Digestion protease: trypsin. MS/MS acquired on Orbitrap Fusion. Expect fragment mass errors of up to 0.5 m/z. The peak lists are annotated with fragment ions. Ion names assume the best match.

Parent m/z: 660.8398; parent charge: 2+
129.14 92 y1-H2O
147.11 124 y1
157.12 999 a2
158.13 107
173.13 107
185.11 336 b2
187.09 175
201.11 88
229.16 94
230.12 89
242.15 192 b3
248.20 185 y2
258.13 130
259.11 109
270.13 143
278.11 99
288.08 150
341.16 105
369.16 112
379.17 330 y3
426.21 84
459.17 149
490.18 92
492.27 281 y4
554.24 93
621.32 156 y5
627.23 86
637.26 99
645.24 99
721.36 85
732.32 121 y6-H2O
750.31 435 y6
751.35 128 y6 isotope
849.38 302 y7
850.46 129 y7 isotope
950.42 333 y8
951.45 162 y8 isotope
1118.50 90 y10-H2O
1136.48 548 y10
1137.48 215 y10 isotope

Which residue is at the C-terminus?
Lysine, K.

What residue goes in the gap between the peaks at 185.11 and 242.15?
The residue mass of glycine (G) is 57.02, which matches the gap of 57.04.

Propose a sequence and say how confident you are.
ALGETVEEIMTK - 0.99

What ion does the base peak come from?
m/z 157.12 is labelled a2, which refers to the first 2 residues (AL), charge 1+, minus CO.

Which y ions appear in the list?
y1, y2, y3, y4, y5, y6, y7, y8 and y10.

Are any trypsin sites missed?
No missed cleavages.

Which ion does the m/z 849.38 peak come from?
m/z 849.38 = y7; the last 7 residues (VEEIMTK), charge 1+.